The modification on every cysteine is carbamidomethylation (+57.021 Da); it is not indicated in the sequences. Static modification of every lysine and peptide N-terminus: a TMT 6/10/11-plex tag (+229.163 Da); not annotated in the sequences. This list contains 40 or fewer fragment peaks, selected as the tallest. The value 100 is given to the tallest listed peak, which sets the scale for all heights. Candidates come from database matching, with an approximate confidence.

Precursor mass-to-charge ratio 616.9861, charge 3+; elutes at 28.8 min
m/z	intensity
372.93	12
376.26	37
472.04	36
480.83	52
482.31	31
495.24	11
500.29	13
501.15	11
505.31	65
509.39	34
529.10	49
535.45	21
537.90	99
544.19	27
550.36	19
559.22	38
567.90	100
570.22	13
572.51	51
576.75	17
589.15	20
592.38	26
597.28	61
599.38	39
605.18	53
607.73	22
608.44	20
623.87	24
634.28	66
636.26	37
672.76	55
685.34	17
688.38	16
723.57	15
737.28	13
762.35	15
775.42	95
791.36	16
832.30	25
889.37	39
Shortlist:
1. PAS(+79.97)PIGGPTQEEK | 99%
Modified residues: phosphorylation on S3 | Precursor mass error: -3.8 ppm | Intensity explained: 55% | Backbone bonds with an ion: 7 of 12 | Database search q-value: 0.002 | Protein's organism: Homo sapiens | Observed mass: 1847.936 Da
Matched peaks: y8^2 at 537.90, b5 at 775.42, y3 at 634.28, y2 at 505.31, b11^2 at 672.76, y6^2 at 480.83, b7 at 889.37, b10-H2O^2 at 599.38, y1 at 376.26, y7^2 at 509.39, b9^2 at 544.19, b6 at 832.30, b11-H3PO4^2 at 623.87, b9-H2O^2 at 535.45, b10^2 at 608.44, b12-H3PO4^2 at 688.38, b7-H3PO4 at 791.36, y4 at 762.35, y7-H2O^2 at 500.29, b12^2 at 737.28, b9-H3PO4^2 at 495.24

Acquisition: Sample origin: Homo sapiens. The sample: strain: HEK293T; material: cells; extract: phosphopeptide enrichment (Fe-NTA); fraction: 4. Digestion protease: trypsin. Recorded with CID fragmentation (instrument: Orbitrap Fusion Lumos). Fragment masses are of low resolution, good to about 0.5 m/z.